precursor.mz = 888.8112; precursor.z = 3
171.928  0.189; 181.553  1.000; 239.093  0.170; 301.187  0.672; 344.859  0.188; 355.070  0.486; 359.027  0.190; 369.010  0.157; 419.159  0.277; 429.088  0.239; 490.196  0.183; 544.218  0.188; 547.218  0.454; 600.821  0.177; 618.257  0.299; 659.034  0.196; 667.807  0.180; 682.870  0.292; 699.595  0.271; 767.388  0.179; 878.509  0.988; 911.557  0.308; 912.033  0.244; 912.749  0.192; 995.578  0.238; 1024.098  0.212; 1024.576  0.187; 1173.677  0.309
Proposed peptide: (+42.01)-ASAM(+15.99)AGAGPAPGLPVAGGPVVPGPGVGIPGK - high, 90%
PTMs: acetylation on the N-terminus and oxidation on M4
Theoretical neutral mass: 2663.4105 Da
Intensity explained: 38%
Cleavages seen: 7 of 30
Protein: RNA-binding protein 42 (Rbm42, Q91V81)
Protein positions: 2-32
Protein's organism: Mus musculus
Measured neutral mass: 2663.412 Da
Annotated peaks:
y3	301.187
b4	419.159
b5	490.196
b6	547.218
b7	618.257
y10	878.509
y23²⁺	995.578
y24²⁺	1024.098

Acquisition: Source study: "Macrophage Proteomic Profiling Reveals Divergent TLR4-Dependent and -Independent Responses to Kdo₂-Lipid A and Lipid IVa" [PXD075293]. Species sampled: Mus musculus. Conditions of this sample: strain: immortalized bone-marrow-derived macrophages (iBMDM); material: cells; genotype: wild type; treatment: Pam3CSK4 priming then transfected Kdo2-lipid A (double stimulation); time: 6 h priming then 24 h transfection. The protein sample was treated with trypsin for digestion. Which instrument and fragmentation? LTQ Orbitrap Elite and HCD.